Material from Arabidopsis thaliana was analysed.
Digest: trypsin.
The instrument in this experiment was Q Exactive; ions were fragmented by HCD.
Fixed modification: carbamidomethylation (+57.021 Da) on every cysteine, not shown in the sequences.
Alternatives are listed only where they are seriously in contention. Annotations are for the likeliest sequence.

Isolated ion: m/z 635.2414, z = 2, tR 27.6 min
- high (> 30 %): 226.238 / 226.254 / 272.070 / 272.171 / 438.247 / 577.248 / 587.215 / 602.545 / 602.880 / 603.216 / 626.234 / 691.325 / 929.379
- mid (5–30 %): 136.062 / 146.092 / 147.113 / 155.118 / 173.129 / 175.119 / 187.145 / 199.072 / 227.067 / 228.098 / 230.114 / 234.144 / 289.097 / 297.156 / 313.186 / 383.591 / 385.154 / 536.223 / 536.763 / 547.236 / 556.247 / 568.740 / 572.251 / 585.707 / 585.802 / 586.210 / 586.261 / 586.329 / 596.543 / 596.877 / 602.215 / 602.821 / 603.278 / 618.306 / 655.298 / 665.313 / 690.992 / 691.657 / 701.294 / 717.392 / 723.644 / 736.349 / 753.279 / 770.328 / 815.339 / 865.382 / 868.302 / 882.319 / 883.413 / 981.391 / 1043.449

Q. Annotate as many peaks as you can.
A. y1 at 175.119; b2-NH3 at 272.070; y2 at 272.171; b2 at 289.097; b3-NH3 at 385.154; y4-H3PO4 at 438.247; y4 at 536.223; p-H2O²⁺ at 626.234; y6-H3PO4 at 655.298; y6 at 753.279; y7-H3PO4 at 770.328; y7 at 868.302; y8-H3PO4 at 883.413; y8 at 981.391; y9-H3PO4 at 1043.449

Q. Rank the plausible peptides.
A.
1. QCLDGCPS[+79.9663]PR - 0.99

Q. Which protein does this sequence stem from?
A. Uncharacterized protein (AXX17_At3g52610, A0A178VBJ2), residues 632 to 641 (other genes whose proteins hold it: 5).

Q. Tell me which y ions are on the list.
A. y1, y2, y4, y6, y7 and y8.